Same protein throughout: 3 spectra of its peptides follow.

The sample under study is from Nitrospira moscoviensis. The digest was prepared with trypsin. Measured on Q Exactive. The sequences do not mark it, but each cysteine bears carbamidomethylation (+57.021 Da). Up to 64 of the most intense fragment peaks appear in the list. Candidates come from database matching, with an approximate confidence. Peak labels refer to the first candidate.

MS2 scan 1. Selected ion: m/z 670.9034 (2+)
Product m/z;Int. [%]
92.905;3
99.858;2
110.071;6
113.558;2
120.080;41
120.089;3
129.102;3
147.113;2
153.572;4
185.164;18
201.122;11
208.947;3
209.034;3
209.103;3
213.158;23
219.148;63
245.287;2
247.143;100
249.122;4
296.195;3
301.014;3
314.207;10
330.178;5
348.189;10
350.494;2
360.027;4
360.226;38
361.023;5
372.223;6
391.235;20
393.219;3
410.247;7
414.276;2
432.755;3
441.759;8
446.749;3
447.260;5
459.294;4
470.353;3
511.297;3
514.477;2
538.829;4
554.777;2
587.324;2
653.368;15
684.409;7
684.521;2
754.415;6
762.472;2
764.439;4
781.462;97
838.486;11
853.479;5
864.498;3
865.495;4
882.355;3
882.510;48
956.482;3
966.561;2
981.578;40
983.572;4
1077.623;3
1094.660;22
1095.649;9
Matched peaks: 120.080 -> imm. F | 129.102 -> y1-H2O | 147.113 -> y1 | 185.164 -> internal VI-CO | 201.122 -> internal VT | 213.158 -> internal VI | 219.148 -> a2 | 247.143 -> b2 | 296.195 -> internal IVT-H2O | 314.207 -> internal IVT | 360.226 -> b3 | 372.223 -> y4 | 391.235 -> y8++ | 410.247 -> internal PGVR | 432.755 -> y9-H2O++ | 441.759 -> y9++ | 459.294 -> b4 | 511.297 -> y5-NH3 | 538.829 -> y11-H2O++ | 684.409 -> y7 | 764.439 -> y8-NH3 | 781.462 -> y8 | 864.498 -> y9-H2O | 882.510 -> y9 | 981.578 -> y10 | 1094.660 -> y11
What it could be:
#1 FVIVTPGVRPAGK - 99%

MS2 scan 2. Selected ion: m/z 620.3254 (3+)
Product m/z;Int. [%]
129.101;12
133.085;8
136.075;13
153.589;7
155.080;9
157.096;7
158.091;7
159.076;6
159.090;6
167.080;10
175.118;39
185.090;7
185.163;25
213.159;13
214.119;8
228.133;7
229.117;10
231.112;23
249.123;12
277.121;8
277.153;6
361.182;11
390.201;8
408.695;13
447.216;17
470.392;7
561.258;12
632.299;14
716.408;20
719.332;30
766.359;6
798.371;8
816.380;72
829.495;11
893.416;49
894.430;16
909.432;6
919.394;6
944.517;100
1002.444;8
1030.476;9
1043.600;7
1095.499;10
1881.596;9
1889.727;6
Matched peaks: 157.096 -> internal PS-CO | 158.091 -> y1-NH3 | 159.076 -> internal SA | 167.080 -> internal PS-H2O | 175.118 -> y1 | 185.090 -> internal PS | 229.117 -> internal LD | 361.182 -> y3 | 408.695 -> y8++ | 561.258 -> y5 | 632.299 -> y6 | 716.408 -> b6 | 719.332 -> y7 | 798.371 -> y8-H2O | 816.380 -> y8 | 829.495 -> b7 | 944.517 -> b8 | 1030.476 -> y10
What it could be:
#1 DRLIFALDVPSAAEADR - 99%

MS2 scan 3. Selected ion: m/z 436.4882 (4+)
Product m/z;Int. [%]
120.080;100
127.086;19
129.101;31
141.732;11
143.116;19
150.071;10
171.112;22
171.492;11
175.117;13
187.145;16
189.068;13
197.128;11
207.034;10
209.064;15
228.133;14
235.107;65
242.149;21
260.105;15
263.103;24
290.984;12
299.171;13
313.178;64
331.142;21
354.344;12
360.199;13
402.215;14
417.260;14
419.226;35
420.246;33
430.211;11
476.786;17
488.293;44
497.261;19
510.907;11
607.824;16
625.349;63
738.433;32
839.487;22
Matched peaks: 120.080 -> imm. F | 129.101 -> y1-H2O | 143.116 -> a2 | 171.112 -> b2 | 189.068 -> internal MG | 235.107 -> internal DF-CO | 242.149 -> b3 | 260.105 -> internal AMG | 263.103 -> internal DF | 313.178 -> y5++ | 331.142 -> internal AAMG | 402.215 -> a5 | 417.260 -> y3 | 420.246 -> y7++ | 430.211 -> b5 | 476.786 -> y8++ | 488.293 -> y4 | 607.824 -> y10++ | 625.349 -> y5 | 738.433 -> y6 | 839.487 -> y7
What it could be:
#1 VAAMGVDFLTIHANRK - 99%

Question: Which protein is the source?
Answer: Orotidine 5'-phosphate decarboxylase (pyrF, A0A0K2GJ42).

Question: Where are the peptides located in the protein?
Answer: DRLIFALDVPSAAEADR (8-24), VAAMGVDFLTIHANRK (81-96), FVIVTPGVRPAGK (172-184).

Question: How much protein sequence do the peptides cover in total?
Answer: They account for 46 of the protein's 238 residues (19%).